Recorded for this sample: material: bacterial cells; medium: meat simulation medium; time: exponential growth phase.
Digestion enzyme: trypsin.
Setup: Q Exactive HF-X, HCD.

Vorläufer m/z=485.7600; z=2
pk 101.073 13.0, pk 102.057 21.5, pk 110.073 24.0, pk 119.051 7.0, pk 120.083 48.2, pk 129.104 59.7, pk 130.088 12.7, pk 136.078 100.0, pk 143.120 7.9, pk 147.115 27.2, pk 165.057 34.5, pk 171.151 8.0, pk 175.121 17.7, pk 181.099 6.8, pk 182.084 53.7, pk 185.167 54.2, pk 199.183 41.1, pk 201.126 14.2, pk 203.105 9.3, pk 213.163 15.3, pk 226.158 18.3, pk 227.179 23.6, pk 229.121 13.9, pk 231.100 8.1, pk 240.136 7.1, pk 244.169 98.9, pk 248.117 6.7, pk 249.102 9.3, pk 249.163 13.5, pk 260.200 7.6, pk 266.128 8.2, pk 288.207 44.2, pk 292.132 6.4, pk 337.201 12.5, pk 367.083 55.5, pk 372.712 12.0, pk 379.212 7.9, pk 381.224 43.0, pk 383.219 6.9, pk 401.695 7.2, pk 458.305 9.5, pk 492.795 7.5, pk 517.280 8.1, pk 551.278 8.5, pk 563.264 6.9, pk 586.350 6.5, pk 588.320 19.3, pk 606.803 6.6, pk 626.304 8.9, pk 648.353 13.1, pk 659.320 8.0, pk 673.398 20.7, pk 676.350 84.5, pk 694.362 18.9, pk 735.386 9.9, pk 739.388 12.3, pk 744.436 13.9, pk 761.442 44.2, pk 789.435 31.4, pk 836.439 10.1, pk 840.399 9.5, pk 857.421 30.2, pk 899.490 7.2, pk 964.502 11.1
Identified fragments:
ion	m/z
y1	182.084
y5	694.362
y6	857.421
b5	676.350
b6	789.435
y6-NH3	840.399
b5-NH3	659.320
a2	249.163
a5	648.353
a6	761.442
int. YREN	563.264
imm(E)	102.057
imm(Y)	136.078
Sequence: IYRENLY (0.95)
Mods: none; Elemental formula: C45H67N11O13; Monoisotopic mass: 969.4920 Da; Matched intensity: 31%; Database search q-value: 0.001; Species: Carnobacterium maltaromaticum; Neutral mass: 969.505 Da; Order taken from the database: R3-N5
Apparently also in the isolation window: ILQHQTFANDLR [z=3] - y1 175.121, b2 227.179, y2 288.207, y4 517.280, y5 588.320, y6 735.386, y7 836.439, y8 964.502